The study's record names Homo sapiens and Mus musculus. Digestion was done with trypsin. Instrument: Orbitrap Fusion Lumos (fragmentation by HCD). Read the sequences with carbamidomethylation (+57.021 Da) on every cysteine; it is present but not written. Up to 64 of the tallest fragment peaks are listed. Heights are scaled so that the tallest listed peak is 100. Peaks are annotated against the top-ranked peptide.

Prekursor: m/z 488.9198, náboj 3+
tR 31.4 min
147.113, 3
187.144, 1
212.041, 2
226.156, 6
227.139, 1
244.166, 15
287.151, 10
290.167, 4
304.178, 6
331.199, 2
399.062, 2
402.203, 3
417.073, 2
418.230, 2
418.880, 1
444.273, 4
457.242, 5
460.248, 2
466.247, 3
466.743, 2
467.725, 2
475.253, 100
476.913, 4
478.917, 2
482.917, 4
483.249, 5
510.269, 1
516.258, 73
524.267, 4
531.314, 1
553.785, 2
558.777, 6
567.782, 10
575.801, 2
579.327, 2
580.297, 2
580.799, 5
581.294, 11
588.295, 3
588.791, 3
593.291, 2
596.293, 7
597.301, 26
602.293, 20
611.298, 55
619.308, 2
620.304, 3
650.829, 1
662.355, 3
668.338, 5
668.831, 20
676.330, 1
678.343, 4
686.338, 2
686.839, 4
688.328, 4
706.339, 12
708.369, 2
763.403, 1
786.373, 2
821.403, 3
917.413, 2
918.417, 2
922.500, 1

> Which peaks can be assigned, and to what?
147.11 y1 +K; 244.17 y2 +P; 331.20 y3 +S; 418.23 y4 +S; 531.31 y5 +L; 662.36 y6 +M; 475.25 y8++ +MR; 581.29 y10++ +PD; 304.18 b2 +FR; 516.26 b4 +PD; 402.20 b6++ +MR; 467.73 b7++ +M; 524.27 b8++ +L; 567.78 b9++ +S; 611.30 b10++ +S; 226.16 y2-H2O; 227.14 y2-NH3; 466.25 y8-H2O++; 466.74 y8-NH3++; 287.15 b2-NH3; 786.37 b6-NH3; 917.41 b7-NH3; 558.78 b9-H2O++; 602.29 b10-H2O++; 482.92 prec-H2O+++; 483.25 prec-NH3+++

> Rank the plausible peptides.
FRPDMRMLSSPK (99%)

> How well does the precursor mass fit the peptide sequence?
The theoretical value, m/z 488.9199, yields a relative error of -0.1 ppm.